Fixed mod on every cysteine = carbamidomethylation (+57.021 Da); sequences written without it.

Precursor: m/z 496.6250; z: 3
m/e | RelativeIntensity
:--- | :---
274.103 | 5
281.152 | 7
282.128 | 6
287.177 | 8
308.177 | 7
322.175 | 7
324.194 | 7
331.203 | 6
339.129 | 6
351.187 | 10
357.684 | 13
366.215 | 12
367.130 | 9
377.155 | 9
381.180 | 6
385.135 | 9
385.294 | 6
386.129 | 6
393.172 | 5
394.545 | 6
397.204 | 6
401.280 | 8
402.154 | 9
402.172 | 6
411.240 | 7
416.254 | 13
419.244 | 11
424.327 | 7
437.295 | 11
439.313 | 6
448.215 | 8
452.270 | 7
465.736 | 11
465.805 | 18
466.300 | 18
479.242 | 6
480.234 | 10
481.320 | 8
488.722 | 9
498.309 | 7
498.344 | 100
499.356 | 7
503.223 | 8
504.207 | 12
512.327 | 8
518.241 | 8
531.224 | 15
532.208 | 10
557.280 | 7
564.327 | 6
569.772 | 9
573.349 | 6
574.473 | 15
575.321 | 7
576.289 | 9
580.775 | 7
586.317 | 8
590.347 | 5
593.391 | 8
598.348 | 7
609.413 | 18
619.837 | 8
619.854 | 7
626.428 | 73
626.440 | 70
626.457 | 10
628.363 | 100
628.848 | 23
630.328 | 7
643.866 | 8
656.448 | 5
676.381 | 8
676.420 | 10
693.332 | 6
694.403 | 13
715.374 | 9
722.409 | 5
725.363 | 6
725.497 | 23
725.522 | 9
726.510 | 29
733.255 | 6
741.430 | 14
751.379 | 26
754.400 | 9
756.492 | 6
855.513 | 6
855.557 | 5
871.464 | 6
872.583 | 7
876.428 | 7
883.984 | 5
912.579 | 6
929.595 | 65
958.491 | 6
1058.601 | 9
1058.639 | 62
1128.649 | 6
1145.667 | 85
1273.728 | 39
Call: TLQSEGFVKPILR
Match probability: 99%
Calculated mass: 1486.8508 Da | Intensity explained: 45%
Ion assignments:
mz,ion
274.103,internal-SEG
401.280,y3
481.320,y4-NH3
498.344,y4
564.327,y10-H2O++
609.413,y5-NH3
626.440,y5
628.363,y11-H2O++
628.848,y11-NH3++
725.497,y6
855.557,y7-NH3
872.583,y7
912.579,y8-NH3
929.595,y8
1058.639,y9
1128.649,y10-NH3
1145.667,y10
1273.728,y11

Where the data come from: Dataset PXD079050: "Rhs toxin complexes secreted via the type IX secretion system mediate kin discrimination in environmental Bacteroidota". The analysed material came from Chryseobacterium nematophagum. Experimental condition: material: culture supernatant (secreted proteins); time: overnight culture; extract: TCA precipitation. Proteolysis: trypsin. Instrument: timsTOF HT.